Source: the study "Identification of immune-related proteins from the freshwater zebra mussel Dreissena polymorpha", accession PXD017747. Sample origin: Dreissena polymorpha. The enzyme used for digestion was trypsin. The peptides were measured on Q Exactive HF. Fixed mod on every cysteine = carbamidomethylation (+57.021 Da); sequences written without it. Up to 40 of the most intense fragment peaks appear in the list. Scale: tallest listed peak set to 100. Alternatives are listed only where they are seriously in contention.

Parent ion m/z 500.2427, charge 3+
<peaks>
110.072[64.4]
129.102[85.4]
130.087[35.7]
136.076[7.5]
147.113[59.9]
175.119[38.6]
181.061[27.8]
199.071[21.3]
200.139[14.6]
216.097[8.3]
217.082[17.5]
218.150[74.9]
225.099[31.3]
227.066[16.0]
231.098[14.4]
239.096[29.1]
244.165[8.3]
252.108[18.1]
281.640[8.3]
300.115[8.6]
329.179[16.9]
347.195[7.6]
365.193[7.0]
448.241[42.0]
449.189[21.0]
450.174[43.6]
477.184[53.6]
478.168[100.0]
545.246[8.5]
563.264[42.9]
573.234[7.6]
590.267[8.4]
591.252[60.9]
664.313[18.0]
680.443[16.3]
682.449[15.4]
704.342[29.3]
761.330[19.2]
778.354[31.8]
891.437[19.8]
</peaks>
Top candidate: no reliable match